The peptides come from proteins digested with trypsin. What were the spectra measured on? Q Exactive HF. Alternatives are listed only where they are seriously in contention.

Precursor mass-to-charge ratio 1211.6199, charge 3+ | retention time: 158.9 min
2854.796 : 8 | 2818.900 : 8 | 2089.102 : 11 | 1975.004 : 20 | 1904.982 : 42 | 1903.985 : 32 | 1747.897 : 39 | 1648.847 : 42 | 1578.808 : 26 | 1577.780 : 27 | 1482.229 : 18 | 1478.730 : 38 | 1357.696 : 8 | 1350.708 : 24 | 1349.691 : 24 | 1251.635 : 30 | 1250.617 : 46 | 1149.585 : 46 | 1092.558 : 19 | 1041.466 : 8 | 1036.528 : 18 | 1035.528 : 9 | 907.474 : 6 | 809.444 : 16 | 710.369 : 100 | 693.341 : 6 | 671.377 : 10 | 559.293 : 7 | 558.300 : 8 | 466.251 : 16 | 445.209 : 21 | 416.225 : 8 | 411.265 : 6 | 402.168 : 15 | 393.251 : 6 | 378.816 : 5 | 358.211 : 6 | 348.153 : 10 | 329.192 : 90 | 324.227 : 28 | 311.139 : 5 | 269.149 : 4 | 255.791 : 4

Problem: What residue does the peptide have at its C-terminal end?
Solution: Arginine [R].

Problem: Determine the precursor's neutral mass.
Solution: Neutral mass = 3 × (m/z − 1.00728) = 3631.838 Da.

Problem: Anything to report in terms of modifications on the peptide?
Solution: No modification to report.

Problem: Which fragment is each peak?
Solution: 329.192 y3 +PGR, 466.251 y4 +H, 710.369 y6 +PF, 809.444 y7 +V, 1035.528 y9 +PE, 1092.558 y10 +G, 1149.585 y11 +G, 1250.617 y12 +T, 1349.691 y13 +V, 1478.730 y14 +E, 1577.780 y15 +V, 1648.847 y16 +A, 1747.897 y17 +V, 1903.985 y19 +GV, 1975.004 y20 +A, 348.153 b3 +AEF, 445.209 b4 +P, 558.300 b5 +I, 671.377 b6 +L, 693.341 y6-NH3, 311.139 internal-FY, 324.227 internal-PIL, 358.211 internal-FPI, 1904.982 y19 isotope

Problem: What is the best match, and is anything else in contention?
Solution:
* AEFPILSYADFYQLAGVVAVEVTGGPEVPFHPGR | 99%

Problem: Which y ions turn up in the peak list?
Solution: y3, y4, y6, y7, y9, y10, y11, y12, y13, y14, y15, y16, y17, y19 and y20.